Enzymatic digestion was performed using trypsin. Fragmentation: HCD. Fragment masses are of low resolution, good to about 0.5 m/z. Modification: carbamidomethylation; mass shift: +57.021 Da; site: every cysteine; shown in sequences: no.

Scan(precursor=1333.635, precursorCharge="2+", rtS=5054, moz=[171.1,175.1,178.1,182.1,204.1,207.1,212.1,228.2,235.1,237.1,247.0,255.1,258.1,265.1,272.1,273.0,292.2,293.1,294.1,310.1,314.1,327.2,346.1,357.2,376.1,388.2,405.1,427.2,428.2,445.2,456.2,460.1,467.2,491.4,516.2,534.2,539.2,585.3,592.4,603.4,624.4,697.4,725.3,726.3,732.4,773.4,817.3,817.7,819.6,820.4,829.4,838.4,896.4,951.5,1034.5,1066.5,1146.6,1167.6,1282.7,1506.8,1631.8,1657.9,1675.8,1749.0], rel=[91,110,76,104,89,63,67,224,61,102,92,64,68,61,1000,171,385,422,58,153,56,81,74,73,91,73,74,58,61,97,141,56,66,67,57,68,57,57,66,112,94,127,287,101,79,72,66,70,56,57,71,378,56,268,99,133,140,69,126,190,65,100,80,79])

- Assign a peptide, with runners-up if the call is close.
  VVQEFESVELSCIITDSQTNDPR
Certainty: very high, 99%

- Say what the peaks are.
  [(175.1, "y1 +R"), (272.1, "y2 +P"), (817.3, "y7"), (1146.6, "y10 +ITD"), (1506.8, "y13 +SCI"), (1749.0, "y15 +EL"), (327.2, "b3 +VVQ"), (456.2, "b4 +E"), (603.4, "b5 +F"), (732.4, "b6 +E"), (819.6, "b7 +S"), (255.1, "y2-NH3"), (182.1, "b2-NH3"), (310.1, "b3-NH3"), (171.1, "a2"), (428.2, "a4")]